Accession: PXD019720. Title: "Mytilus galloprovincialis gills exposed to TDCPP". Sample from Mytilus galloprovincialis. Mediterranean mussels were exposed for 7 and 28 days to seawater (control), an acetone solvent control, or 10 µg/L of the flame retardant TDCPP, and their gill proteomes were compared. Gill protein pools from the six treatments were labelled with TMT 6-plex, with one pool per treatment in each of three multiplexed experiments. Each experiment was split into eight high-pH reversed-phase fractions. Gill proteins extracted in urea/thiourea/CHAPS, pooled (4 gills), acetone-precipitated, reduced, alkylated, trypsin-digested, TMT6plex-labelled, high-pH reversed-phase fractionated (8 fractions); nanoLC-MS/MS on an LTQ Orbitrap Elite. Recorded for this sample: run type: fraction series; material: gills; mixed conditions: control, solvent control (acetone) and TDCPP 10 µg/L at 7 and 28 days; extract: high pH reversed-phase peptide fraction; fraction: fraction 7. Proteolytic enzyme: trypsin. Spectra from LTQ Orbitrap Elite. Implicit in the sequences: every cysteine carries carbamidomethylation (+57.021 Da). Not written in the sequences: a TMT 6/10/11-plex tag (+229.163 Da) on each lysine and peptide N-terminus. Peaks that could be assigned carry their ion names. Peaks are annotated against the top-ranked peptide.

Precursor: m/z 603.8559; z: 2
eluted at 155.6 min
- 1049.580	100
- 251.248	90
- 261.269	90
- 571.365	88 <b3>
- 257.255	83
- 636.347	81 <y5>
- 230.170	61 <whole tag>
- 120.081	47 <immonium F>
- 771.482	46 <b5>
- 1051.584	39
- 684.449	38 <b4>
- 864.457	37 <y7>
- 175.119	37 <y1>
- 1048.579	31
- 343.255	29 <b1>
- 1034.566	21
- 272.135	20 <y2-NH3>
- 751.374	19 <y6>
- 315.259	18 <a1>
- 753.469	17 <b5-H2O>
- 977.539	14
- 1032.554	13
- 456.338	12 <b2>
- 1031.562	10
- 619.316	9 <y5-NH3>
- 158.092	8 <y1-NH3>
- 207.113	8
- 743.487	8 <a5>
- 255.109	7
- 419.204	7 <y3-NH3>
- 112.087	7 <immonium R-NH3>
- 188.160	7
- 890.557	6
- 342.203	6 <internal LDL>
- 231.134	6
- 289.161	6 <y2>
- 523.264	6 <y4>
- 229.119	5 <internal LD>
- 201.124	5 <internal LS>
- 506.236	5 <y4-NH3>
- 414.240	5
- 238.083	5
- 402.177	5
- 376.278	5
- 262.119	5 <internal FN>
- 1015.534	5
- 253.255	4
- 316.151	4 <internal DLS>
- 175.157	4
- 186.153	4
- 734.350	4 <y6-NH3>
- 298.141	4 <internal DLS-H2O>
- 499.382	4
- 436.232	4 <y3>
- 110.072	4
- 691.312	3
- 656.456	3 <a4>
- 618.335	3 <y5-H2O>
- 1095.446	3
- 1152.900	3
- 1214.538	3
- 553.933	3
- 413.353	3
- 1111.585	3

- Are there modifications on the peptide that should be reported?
  No modification to report.

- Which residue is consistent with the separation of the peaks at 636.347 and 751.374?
  Spacing 115.027 -> aspartate (D), residue mass 115.027.

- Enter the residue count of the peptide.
  It has 8 residues.

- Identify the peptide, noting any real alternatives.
  LLDLSFNR
Assignment confidence: 0.95
Also possible: none

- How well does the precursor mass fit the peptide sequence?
  The theoretical value, m/z 603.8558, yields a relative error of +0.1 ppm.

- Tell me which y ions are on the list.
  y1, y2, y3, y4, y5, y6 and y7.

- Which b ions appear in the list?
  b1, b2, b3, b4 and b5.

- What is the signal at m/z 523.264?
  The peak at m/z 523.264 is the ion y4, which here means the last 4 residues (SFNR), charge 1+.